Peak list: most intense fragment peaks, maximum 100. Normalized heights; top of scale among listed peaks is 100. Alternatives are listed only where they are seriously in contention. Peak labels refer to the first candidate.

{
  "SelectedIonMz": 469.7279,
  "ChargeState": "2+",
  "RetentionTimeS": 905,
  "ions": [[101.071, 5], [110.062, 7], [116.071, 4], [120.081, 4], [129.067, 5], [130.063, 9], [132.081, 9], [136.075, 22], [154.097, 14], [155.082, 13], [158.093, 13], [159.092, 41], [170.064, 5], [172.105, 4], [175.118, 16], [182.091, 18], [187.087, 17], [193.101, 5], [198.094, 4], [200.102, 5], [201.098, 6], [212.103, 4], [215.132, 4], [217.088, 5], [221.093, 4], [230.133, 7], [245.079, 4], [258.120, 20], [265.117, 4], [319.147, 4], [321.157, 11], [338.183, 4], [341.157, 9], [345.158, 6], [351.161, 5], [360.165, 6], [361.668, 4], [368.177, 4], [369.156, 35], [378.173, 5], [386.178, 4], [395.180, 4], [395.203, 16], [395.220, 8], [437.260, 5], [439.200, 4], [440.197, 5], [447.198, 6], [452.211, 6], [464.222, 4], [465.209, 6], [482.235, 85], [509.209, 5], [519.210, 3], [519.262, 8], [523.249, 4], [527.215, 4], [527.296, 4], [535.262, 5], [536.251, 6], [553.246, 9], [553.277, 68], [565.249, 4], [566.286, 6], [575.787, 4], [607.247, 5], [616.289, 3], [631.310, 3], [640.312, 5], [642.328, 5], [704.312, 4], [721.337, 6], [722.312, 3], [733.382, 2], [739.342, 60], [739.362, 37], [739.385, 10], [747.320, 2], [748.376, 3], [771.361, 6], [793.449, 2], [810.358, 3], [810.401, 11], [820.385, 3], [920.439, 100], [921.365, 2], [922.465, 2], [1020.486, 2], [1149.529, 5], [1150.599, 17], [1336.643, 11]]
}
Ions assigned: y(1) 175.118 | y(2) 338.183 | y(3) 395.203 | y(4) 482.235 | y(5) 553.277 | y(6) 739.362 | y(7) 810.401 | b(2) 200.102 | b(3) 386.178 | y(1)-NH3 158.093 | y(2)-NH3 321.157 | y(3)-NH3 378.173 | y(4)-H2O 464.222 | y(4)-NH3 465.209 | y(5)-H2O 535.262 | y(5)-NH3 536.251 | y(6)-H2O 721.337 | y(6)-NH3 722.312 | y(6)-NH3²⁺ 361.668 | b(2)-H2O 182.091 | b(3)-H2O 368.177 | b(3)-NH3 369.156 | b(4)-NH3 440.197 | b(5)-NH3 527.215 | b(7)-NH3 747.320 | a(1) 101.071 | a(2) 172.105 | internal GY 221.093 | internal WAS 345.158 | imm. Y 136.075 | imm. W 159.092
ID: QAWASGYR
Match probability: 0.99
Lower-ranked matches: none in contention
Formula: C42H59N13O12; Calculated monoisotopic mass: 937.4406 Da; Explained intensity: 48%; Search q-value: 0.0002; Observed mass: 937.441 Da

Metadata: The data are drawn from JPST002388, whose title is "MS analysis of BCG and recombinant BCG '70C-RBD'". Proteins were cut into peptides with trypsin. The measurements were made on TripleTOF 5600.